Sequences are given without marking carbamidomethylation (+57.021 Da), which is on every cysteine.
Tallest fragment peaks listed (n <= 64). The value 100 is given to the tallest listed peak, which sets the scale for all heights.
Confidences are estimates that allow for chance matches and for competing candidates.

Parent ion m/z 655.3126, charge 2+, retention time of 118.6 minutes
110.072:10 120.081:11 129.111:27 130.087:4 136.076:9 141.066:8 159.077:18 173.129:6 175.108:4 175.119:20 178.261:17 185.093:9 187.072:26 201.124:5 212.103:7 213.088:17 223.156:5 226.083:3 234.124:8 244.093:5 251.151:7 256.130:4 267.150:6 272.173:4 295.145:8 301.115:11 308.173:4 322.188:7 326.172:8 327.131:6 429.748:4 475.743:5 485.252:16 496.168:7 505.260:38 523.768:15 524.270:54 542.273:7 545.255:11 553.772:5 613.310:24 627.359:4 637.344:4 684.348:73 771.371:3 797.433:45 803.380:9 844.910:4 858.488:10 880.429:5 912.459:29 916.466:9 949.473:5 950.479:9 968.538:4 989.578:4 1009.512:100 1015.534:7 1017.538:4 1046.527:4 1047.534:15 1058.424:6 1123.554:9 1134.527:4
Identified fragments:
mz,ion
175.119,y1 +R
322.188,y2 +F
485.252,y3 +Y
613.310,y4 +Q
684.348,y5 +A
797.433,y6 +I
912.459,y7 +D
1009.512,y8 +P
505.260,y8^2
1123.554,y9 +N
187.072,b2 +GE
301.115,b3 +N
553.772,y9-NH3^2
496.168,b5-NH3
159.077,a2
185.093,internal-PD-CO
212.103,internal-NP
213.088,internal-PD
226.083,internal-EN-H2O
244.093,internal-EN
326.172,internal-PDI
327.131,internal-NPD
120.081,imm(F)
136.076,imm(Y)
First choice: GENPDIAQYFR
Confidence in the match: 99%
Modified residues: none
Chemical formula: C58H84N16O19
Calculated monoisotopic mass: 1308.6099 Da
Observed mass: 1308.611 Da
Residues whose order the peaks leave open: G1-E2

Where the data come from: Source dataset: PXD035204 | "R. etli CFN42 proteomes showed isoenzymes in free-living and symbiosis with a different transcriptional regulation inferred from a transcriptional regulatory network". Derived from Rhizobium etli CFN 42. Sample conditions: strain: CFN42; material: free-living cells; setting: free-living culture; time: 6 h growth; medium: minimal medium with ammonium chloride and succinate. Digestion of the proteins employed trypsin. Data were collected with HCD fragmentation on LTQ.